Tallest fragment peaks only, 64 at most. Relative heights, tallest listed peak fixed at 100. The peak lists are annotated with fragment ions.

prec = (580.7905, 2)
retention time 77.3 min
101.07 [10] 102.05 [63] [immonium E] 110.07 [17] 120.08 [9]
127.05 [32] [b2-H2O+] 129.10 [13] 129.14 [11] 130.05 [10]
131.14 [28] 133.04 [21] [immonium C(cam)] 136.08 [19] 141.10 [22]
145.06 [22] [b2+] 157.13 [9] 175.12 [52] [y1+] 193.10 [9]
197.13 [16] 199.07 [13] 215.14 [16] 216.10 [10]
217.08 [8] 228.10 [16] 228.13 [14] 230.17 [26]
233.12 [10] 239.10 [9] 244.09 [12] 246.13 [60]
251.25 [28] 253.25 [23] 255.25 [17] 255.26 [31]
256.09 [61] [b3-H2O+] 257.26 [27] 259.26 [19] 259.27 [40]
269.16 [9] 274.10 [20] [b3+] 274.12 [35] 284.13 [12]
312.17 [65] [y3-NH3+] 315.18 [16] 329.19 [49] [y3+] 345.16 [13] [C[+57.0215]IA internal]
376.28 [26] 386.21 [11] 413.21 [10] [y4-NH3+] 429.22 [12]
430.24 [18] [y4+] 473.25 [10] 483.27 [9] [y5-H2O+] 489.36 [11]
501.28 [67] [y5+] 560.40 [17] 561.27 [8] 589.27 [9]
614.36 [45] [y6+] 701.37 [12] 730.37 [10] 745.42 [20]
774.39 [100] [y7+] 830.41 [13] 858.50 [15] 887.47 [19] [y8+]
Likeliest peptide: GSEIC[+57.0215]IATPGR 99%
Modified residues: carbamidomethylation on C5
Elemental formula: C47H81N15O17S
Precursor mass error: +0.8 ppm
Matched intensity: 45%
Backbone bonds with an ion: 8 of 10
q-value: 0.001
Measured neutral mass: 1159.566 Da

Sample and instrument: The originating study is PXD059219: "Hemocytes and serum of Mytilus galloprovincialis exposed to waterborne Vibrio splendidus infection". Organism: Mytilus galloprovincialis. Experimental condition: run type: fraction series; material: hemocytes; tmt mix: 5 control and 5 Vibrio splendidus infected pools; fraction: high pH fraction 1. Digested with trypsin. Note that the instrument was LTQ Orbitrap Elite.